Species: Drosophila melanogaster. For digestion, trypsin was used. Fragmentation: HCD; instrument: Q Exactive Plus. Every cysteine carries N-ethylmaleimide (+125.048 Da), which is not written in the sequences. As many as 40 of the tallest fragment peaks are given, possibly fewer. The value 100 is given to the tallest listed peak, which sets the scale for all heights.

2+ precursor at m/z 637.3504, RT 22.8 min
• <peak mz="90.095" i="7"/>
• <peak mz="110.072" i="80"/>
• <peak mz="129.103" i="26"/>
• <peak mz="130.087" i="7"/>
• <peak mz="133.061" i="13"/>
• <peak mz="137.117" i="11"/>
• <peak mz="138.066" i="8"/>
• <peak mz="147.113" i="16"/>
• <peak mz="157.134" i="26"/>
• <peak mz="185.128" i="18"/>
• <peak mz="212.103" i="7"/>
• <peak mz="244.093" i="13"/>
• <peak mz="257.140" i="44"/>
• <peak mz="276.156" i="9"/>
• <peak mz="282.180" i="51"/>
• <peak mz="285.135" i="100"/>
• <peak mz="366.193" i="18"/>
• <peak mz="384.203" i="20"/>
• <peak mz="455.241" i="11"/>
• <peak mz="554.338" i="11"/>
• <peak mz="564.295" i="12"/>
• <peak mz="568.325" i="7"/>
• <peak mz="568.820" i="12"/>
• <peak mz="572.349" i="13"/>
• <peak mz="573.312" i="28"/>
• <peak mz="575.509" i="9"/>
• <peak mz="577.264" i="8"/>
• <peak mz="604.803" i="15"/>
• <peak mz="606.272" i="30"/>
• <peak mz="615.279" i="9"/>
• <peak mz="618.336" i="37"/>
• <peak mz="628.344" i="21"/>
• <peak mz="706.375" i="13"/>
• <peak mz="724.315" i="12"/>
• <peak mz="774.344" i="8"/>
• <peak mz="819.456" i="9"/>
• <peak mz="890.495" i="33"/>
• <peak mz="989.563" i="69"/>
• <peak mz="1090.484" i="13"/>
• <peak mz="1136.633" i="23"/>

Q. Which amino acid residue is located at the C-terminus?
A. That is lysine (K).

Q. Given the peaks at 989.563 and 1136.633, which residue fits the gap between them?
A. It works out to 147.070, which fits phenylalanine (F) (residue mass 147.068).

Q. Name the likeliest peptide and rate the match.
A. HFVALSTNKEK (very high, 99%)

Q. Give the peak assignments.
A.
285.14,b2
110.07,imm H
989.56,y9
257.14,a2
890.50,y8
129.10,y1-H2O
157.13,int AL-CO
1136.63,y10
628.34,parent-H2O++
384.20,b3
366.19,b3-H2O
185.13,int AL
147.11,y1
706.38,y6
564.30,b10++
568.82,y10++
455.24,b4
819.46,y7
276.16,y2
568.33,b5
130.09,y1-NH3

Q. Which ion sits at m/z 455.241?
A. What appears at m/z 455.241 is b4, namely the first 4 residues (HFVA), charge 1+.